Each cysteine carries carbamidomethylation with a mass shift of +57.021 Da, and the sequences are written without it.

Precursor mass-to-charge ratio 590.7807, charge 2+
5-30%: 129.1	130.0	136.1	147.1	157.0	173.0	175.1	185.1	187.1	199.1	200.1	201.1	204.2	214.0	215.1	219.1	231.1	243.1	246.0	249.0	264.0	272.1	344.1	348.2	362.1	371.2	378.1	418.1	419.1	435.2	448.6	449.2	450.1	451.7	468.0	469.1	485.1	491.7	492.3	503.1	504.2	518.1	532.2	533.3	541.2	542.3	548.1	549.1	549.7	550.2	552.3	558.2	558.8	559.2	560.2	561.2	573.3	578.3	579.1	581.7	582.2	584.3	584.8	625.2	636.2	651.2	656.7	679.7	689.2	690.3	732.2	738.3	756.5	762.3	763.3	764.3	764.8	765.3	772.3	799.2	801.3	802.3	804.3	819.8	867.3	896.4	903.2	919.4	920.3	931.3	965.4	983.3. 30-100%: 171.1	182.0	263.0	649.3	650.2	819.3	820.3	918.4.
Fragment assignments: 147.1 = y1 +K | 204.2 = y2 +G | 348.2 = y4 +GS | 449.2 = y5 +T | 578.3 = y6 +E | 649.3 = y7 +A | 762.3 = y8 +I | 819.3 = y9 +G | 918.4 = y10 +V | 263.0 = b2 +DM[+15.9949] | 362.1 = b3 +V | 419.1 = b4 +G | 532.2 = b5 +I | 732.2 = b7 +AE | 129.1 = y1-H2O | 561.2 = y6-NH3 | 344.1 = b3-H2O | 504.2 = a5 | 581.7 = precursor-H2O²⁺ | 650.2 = y7 13C | 763.3 = y8 13C | 919.4 = y10 13C
Likeliest peptide: DM[+15.9949]VGIAETGSGK
Conf.: secure, 98%
Next best: none in contention
Calculated mass: 1179.5442 Da; Precursor error: +2.3 ppm; Intensity explained: 42%; Bond coverage: 9 of 11; Observed mass: 1179.547 Da

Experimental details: Peptides were produced with trypsin as the protease. Spectra from Orbitrap Fusion. MS2 resolution: low (0.5 m/z tolerance).